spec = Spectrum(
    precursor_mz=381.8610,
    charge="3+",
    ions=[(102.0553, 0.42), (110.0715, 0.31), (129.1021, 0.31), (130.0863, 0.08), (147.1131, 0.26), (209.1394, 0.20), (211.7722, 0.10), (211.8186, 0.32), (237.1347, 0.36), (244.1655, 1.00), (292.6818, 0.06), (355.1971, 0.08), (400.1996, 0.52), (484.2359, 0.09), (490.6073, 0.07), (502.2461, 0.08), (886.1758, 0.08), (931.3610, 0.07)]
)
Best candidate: HVYLEEEPK
Estimated confidence: 0.99
Not ruled out: -
Molecular formula: C52H78N12O17
Monoisotopic mass: 1142.5608 Da
Precursor mass error: +0.3 ppm
Matched intensity: 84%
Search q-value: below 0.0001
Species: Bacillus subtilis
Neutral mass: 1142.561 Da
Matched peaks: y2 at 244.1655, b3 at 400.1996, imm(E) at 102.0553, b2 at 237.1347, y1-18 at 129.1021, imm(H) at 110.0715, y1 at 147.1131, a2 at 209.1394, y4-18 at 484.2359, y3-18 at 355.1971, y1-17 at 130.0863, y4 at 502.2461

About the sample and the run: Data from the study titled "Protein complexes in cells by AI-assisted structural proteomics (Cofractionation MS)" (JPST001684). The sample was sourced from Bacillus subtilis subsp. subtilis str. 168. Recorded for this sample: strain: 168. The digest was prepared with trypsin. The mass spectrometer was Q Exactive.